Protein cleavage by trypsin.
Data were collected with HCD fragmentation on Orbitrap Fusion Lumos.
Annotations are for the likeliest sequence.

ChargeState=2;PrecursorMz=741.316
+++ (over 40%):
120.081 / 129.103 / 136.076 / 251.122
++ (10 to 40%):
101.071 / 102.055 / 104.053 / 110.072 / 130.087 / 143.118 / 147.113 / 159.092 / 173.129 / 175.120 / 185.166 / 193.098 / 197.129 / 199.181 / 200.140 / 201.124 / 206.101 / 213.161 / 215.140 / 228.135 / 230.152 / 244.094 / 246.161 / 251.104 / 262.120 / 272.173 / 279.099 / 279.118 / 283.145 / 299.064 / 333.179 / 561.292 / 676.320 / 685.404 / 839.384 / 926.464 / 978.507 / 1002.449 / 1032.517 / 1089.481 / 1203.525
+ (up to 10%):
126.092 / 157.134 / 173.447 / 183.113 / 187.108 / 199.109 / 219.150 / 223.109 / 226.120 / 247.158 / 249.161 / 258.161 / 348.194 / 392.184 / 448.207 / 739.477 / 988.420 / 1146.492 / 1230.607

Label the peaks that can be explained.
y1 +K 147.11, y3 +AD 333.18, y4 +D 448.21, y5 +L 561.29, y6 +D 676.32, y7 +Y 839.38, y8 +Y 1002.45, y9 +S 1089.48, y10 +N 1203.53, b2 +MF 279.12, y1-H2O 129.10, y1-NH3 130.09, a2 251.12, internal-YDL 392.18, M immonium 104.05, F immonium 120.08, Y immonium 136.08

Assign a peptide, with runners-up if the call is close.
MFNSYYDLDADK - very strong

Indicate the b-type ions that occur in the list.
b2.

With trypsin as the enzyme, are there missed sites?
No missed sites.

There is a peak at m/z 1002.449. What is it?
The peak at m/z 1002.449 is y8: the last 8 residues (YYDLDADK), charge 1+.

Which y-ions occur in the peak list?
y1, y3, y4, y5, y6, y7, y8, y9 and y10.